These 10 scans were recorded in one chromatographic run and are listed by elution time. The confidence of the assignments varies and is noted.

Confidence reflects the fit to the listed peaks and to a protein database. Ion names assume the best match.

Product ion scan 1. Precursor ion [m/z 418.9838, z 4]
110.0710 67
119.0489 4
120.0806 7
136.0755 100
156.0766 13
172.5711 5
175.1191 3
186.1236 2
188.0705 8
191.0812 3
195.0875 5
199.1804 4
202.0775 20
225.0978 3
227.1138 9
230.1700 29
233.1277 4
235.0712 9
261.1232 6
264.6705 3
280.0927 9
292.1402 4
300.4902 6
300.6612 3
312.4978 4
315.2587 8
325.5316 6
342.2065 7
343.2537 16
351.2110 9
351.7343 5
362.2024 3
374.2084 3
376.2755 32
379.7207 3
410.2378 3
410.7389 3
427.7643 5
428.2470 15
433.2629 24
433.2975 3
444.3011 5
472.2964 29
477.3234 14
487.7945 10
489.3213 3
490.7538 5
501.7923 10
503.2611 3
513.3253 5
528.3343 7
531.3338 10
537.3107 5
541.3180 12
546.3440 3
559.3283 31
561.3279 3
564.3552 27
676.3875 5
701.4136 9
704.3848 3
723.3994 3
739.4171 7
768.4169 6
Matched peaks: [(376.2755, "y1 +K(+229.16)"), (477.3234, "y2 +T"), (564.3552, "y3 +S"), (701.4136, "y4 +H"), (351.2110, "y4++"), (379.7207, "y5++ +G"), (428.2470, "y6++ +P"), (343.2537, "b1 +(+229.16)-L"), (472.2964, "b2 +E"), (541.3180, "b3 +S(-18.01)"), (704.3848, "b4 +Y"), (546.3440, "y3-H2O"), (342.2065, "y4-H2O++"), (315.2587, "a1"), (444.3011, "a2"), (513.3253, "a3"), (676.3875, "a4"), (195.0875, "int(GH)"), (225.0978, "int(HS)"), (292.1402, "int(PGH)"), (110.0710, "immonium H"), (136.0755, "immonium Y"), (230.1700, "intact tag")]
Candidate peptides:
  (+229.16)-LES(-18.01)YNPGHSTK(+229.16) (likely, 75%)
Precursor neutral mass: 1671.906 Da

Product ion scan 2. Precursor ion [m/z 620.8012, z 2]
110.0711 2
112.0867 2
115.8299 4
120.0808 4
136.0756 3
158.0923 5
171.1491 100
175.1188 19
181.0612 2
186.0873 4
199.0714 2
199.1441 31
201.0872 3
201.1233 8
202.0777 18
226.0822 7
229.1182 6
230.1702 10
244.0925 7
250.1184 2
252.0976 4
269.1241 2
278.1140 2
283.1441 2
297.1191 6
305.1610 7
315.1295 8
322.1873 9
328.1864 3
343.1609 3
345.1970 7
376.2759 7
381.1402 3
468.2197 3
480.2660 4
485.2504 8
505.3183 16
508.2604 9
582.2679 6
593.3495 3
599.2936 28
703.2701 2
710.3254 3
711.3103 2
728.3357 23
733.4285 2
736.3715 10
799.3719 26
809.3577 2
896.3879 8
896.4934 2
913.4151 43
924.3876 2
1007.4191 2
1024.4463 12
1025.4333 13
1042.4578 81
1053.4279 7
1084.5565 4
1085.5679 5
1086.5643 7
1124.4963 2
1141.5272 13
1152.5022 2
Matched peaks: [(175.1188, "y1 +R"), (322.1873, "y2 +F"), (485.2504, "y3 +Y"), (599.2936, "y4 +N"), (728.3357, "y5 +E"), (799.3719, "y6 +A"), (913.4151, "y7 +N"), (1042.4578, "y8 +E"), (1141.5272, "y9 +V"), (199.1441, "b2 +VV"), (328.1864, "b3 +E"), (158.0923, "y1-NH3"), (305.1610, "y2-NH3"), (468.2197, "y3-NH3"), (582.2679, "y4-NH3"), (710.3254, "y5-H2O"), (711.3103, "y5-NH3"), (896.3879, "y7-NH3"), (1024.4463, "y8-H2O"), (1025.4333, "y8-NH3"), (1124.4963, "y9-NH3"), (171.1491, "a2"), (186.0873, "int(NA)"), (201.0872, "int(AE)"), (201.1233, "int(VE-CO)"), (226.0822, "int(EN-H2O)"), (229.1182, "int(VE)"), (244.0925, "int(EN)"), (250.1184, "int(NY-CO)"), (278.1140, "int(NY)"), (297.1191, "int(ENA-H2O)"), (315.1295, "int(ENA)"), (343.1609, "int(VEN)"), (112.0867, "immonium R-NH3"), (120.0808, "immonium F"), (136.0756, "immonium Y")]
Candidate peptides:
  VVENAENYFR (confident, 99%)
Mass error: -0.4 ppm
Matched intensity: 78%
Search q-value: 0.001
Precursor neutral mass: 1239.588 Da

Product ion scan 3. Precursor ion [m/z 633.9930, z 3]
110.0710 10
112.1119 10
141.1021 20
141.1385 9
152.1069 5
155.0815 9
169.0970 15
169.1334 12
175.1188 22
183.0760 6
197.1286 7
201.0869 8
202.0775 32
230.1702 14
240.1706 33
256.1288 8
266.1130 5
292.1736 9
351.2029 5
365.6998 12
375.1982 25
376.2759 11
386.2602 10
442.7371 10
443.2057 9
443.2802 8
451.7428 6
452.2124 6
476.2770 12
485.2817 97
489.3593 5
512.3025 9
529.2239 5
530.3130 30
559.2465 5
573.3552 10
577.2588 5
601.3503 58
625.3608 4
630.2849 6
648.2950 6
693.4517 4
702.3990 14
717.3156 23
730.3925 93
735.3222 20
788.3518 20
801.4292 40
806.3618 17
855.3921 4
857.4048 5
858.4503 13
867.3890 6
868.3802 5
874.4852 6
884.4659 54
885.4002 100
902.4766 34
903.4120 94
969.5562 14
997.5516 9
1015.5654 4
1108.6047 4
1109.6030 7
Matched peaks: none made
Candidate peptides: not identified
Precursor neutral mass: 1898.957 Da

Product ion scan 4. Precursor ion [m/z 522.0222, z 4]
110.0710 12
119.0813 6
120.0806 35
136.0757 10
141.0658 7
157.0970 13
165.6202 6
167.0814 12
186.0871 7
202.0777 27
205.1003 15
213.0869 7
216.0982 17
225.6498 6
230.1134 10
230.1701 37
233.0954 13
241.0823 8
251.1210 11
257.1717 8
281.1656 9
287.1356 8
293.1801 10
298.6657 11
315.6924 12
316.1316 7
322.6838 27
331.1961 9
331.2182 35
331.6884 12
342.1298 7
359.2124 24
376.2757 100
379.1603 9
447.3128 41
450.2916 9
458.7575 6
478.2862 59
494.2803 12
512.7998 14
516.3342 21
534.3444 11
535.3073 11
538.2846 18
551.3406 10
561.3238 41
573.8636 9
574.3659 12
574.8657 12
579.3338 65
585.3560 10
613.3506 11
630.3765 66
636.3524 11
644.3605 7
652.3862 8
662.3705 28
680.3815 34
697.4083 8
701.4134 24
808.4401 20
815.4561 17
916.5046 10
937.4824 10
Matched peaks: [(376.2757, "y1 +K(+229.16)"), (447.3128, "y2 +A"), (516.3342, "y3 +S(-18.01)"), (630.3765, "y4 +N"), (315.6924, "y4++"), (701.4134, "y5 +A"), (815.4561, "y6 +N"), (916.5046, "y7 +T"), (458.7575, "y7++"), (331.2182, "b1 +(+229.16)-T"), (478.2862, "b2 +F"), (579.3338, "b3 +T"), (680.3815, "b4 +T"), (808.4401, "b5 +Q"), (937.4824, "b6 +E"), (613.3506, "y4-NH3"), (561.3238, "b3-H2O"), (662.3705, "b4-H2O"), (450.2916, "a2"), (551.3406, "a3"), (652.3862, "a4"), (141.0658, "int(S(-18.01)A)"), (186.0871, "int(NA)"), (205.1003, "int(TM-CO)"), (216.0982, "int(TN)"), (230.1134, "int(TQ)"), (233.0954, "int(TM)"), (287.1356, "int(TNA)"), (120.0806, "immonium F"), (230.1701, "intact tag")]
Candidate peptides:
  (+229.16)-TFTTQETMTNANS(-18.01)AK(+229.16) (probable, 90%)
Mass error: -0.8 ppm
Matched intensity: 67%
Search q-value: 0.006
Precursor neutral mass: 2084.060 Da

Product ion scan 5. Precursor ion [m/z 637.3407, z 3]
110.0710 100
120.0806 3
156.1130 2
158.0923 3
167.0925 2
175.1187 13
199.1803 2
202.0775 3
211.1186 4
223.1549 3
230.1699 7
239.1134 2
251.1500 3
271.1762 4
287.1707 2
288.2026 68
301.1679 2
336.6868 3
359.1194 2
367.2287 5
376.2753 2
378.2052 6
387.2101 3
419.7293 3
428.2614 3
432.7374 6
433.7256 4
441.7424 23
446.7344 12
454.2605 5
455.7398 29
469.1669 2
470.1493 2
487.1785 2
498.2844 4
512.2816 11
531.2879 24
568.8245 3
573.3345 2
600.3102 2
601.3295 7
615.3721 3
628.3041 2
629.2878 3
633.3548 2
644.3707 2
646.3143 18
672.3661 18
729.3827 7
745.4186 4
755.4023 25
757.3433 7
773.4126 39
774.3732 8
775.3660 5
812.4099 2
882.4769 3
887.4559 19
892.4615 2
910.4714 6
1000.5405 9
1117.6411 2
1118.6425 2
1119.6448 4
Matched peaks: [(175.1187, "y1 +R"), (288.2026, "y2 +L"), (531.2879, "y5 +GAD"), (646.3143, "y6 +N(+0.98)"), (774.3732, "y7 +Q"), (887.4559, "y8 +L"), (1000.5405, "y9 +L"), (367.2287, "b1 +(+229.16)-H"), (454.2605, "b2 +S"), (601.3295, "b3 +F"), (301.1679, "b3++"), (672.3661, "b4 +A"), (336.6868, "b4++"), (773.4126, "b5 +T"), (387.2101, "b5++"), (910.4714, "b6 +H"), (455.7398, "b6++"), (512.2816, "b7++ +L"), (568.8245, "b8++ +L"), (158.0923, "y1-NH3"), (271.1762, "y2-NH3"), (628.3041, "y6-H2O"), (629.2878, "y6-NH3"), (757.3433, "y7-NH3"), (755.4023, "b5-H2O"), (378.2052, "b5-H2O++"), (892.4615, "b6-H2O"), (446.7344, "b6-H2O++"), (573.3345, "a3"), (644.3707, "a4"), (745.4186, "a5"), (882.4769, "a6"), (211.1186, "int(TH-CO)"), (223.1549, "int(HL-CO)"), (239.1134, "int(TH)"), (251.1500, "int(HL)"), (359.1194, "int(N(+0.98)GAD)"), (110.0710, "immonium H"), (120.0806, "immonium F"), (230.1699, "intact tag")]
Candidate peptides:
  (+229.16)-HSFATHLLQN(+0.98)GADLR (confident, 99%)
Mass error: -0.3 ppm
Matched intensity: 85%
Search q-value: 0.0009
Precursor neutral mass: 1909.000 Da

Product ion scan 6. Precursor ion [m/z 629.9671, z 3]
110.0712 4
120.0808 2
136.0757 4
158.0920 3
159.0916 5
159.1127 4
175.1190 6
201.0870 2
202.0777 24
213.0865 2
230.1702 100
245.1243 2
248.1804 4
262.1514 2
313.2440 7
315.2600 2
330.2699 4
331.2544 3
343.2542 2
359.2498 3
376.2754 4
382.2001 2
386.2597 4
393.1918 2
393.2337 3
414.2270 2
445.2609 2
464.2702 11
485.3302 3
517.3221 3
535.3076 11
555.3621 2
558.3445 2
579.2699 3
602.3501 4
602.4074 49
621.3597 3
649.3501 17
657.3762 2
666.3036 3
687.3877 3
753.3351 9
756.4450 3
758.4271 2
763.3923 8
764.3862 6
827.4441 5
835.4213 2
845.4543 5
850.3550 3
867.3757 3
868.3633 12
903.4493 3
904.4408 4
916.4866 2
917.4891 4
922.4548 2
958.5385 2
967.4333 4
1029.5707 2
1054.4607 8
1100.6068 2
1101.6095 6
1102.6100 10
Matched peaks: [(175.1190, "y1 +R"), (262.1514, "y2 +S"), (393.1918, "y3 +M"), (579.2699, "y4 +W"), (666.3036, "y5 +S"), (753.3351, "y6 +S"), (868.3633, "y7 +N(+0.98)"), (967.4333, "y8 +V"), (1054.4607, "y9 +S"), (393.2337, "b1 +(+229.16)-Y"), (464.2702, "b2 +A"), (535.3076, "b3 +A"), (649.3501, "b4 +N"), (763.3923, "b5 +N"), (158.0920, "y1-NH3"), (245.1243, "y2-NH3"), (850.3550, "y7-H2O"), (903.4493, "b7-H2O"), (904.4408, "b7-NH3"), (621.3597, "a4"), (136.0757, "immonium Y"), (159.0916, "immonium W"), (230.1702, "intact tag")]
Candidate peptides:
  (+229.16)-YAANNASVN(+0.98)SSWMSR (confident, 98%)
Mass error: +0.6 ppm
Matched intensity: 53%
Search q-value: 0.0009
Protein: Succinate dehydrogenase cytochrome b subunit (EU348_02080, A0A411DI09)
Precursor neutral mass: 1886.879 Da

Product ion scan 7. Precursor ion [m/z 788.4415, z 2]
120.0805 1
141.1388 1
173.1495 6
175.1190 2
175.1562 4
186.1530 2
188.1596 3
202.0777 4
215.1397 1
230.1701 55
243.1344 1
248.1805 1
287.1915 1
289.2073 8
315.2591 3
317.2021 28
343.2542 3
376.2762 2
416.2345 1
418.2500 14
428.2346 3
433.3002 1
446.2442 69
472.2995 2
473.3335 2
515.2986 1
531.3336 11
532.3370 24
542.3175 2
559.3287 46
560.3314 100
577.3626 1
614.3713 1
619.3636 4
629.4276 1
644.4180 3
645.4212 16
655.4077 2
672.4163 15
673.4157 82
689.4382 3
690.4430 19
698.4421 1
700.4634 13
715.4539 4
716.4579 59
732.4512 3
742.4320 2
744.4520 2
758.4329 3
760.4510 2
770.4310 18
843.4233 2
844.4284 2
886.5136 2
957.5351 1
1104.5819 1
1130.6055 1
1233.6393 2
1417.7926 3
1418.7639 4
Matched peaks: [(175.1190, "y1 +R"), (843.4233, "y8"), (343.2542, "b1 +(+229.16)-I"), (472.2995, "b2 +E"), (619.3636, "b3 +F"), (732.4512, "b4 +I"), (886.5136, "b6 +PG"), (315.2591, "a1"), (120.0805, "immonium F"), (230.1701, "intact tag"), (844.4284, "y8 13C")]
Candidate peptides:
  (+229.16)-IEFIPGQDTGIR as its M+1 isotope (unlikely, 20%)
  (+229.16)-IEFLPGQDTGIR as its M+1 isotope (unlikely, 20%)
Leucine and isoleucine cannot be told apart here.
Precursor neutral mass: 1574.868 Da (M+1 peak)

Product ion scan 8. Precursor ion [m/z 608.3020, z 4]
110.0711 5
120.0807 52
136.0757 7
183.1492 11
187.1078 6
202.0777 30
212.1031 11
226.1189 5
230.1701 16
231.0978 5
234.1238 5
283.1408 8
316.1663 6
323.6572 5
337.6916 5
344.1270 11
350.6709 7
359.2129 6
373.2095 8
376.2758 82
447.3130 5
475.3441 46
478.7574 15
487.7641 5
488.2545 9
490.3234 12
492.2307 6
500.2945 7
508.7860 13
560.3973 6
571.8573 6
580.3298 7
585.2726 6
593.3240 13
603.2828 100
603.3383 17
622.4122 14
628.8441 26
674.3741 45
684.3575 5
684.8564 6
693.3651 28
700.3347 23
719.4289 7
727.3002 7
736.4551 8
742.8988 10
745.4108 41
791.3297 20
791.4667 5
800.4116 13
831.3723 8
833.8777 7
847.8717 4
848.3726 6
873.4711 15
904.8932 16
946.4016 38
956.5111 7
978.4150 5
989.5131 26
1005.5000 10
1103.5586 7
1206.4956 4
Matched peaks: [(376.2758, "y1 +K(+229.16)"), (475.3441, "y2 +V"), (622.4122, "y3 +F"), (736.4551, "y4 +N"), (593.3240, "y9++"), (628.8441, "y10++ +A"), (693.3651, "y11++ +E"), (742.8988, "y12++ +V"), (800.4116, "y13++ +D"), (359.2129, "b1 +(+229.16)-E"), (488.2545, "b2 +E"), (603.2828, "b3 +D"), (700.3347, "b4 +P"), (831.3723, "b5 +M"), (946.4016, "b6 +D"), (719.4289, "y4-NH3"), (684.3575, "y11-H2O++"), (684.8564, "y11-NH3++"), (585.2726, "b3-H2O"), (344.1270, "int(DPM)"), (120.0807, "immonium F"), (230.1701, "intact tag")]
Candidate peptides:
  (+229.16)-EEDPMDVEAGEAGLNFVK(+229.16) with a sodium ion in place of a proton (+21.982 Da) (unlocalised) (probable, 90%)
Precursor neutral mass: 2429.179 Da

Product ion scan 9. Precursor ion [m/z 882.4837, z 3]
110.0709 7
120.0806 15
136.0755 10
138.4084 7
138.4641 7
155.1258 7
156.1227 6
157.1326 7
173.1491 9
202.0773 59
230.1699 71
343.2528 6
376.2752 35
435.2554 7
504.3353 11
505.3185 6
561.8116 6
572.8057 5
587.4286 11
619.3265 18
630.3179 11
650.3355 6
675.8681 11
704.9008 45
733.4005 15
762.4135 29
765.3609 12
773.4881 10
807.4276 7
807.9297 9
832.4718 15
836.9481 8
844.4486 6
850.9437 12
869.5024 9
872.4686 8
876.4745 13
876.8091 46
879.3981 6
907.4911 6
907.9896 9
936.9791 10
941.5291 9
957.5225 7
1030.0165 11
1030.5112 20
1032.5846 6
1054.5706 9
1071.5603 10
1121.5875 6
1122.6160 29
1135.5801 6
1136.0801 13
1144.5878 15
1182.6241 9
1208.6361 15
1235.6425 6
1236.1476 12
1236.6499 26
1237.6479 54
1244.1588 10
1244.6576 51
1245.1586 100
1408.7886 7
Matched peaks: none made
Candidate peptides: unassigned
Precursor neutral mass: 2644.429 Da

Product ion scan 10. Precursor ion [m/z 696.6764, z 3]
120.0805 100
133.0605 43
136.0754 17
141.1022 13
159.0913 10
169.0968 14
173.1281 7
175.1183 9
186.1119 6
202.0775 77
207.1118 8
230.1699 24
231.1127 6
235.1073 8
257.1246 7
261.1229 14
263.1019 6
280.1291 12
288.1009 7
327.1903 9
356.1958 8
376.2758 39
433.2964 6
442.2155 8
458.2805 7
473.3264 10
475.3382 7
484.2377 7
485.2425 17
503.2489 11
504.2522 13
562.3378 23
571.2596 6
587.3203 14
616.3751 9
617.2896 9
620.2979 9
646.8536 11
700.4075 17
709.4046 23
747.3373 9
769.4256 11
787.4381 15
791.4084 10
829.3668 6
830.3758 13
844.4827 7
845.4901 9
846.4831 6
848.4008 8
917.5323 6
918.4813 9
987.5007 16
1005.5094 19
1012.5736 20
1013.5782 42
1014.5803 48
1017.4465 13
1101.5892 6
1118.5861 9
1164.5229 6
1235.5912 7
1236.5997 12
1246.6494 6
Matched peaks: [(133.0605, "y1 +N"), (280.1291, "y2 +F"), (458.2805, "b2 +(+229.16)-ID"), (587.3203, "b3 +E"), (700.4075, "b4 +I"), (787.4381, "b5 +S"), (918.4813, "b6 +M"), (1005.5094, "b7 +S"), (1118.5861, "b8 +I"), (1246.6494, "b9 +Q"), (263.1019, "y2-NH3"), (769.4256, "b5-H2O"), (987.5007, "b7-H2O"), (120.0805, "immonium F"), (230.1699, "intact tag")]
Candidate peptides:
  (+229.16)-IDEISMSIQQSFAEFN (confident, 98%)
Mass error: -0.5 ppm
Matched intensity: 32%
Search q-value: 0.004
Precursor neutral mass: 2087.007 Da

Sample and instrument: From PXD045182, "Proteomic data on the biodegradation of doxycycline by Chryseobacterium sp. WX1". Sample source (organism): Chryseobacterium sp. P567. The sample: strain: WX1; material: cells; time: 24 h; medium: doxycycline degradation medium. The proteins underwent trypsin digestion. Fragment spectra were generated by HCD and measured on Orbitrap Exploris 480.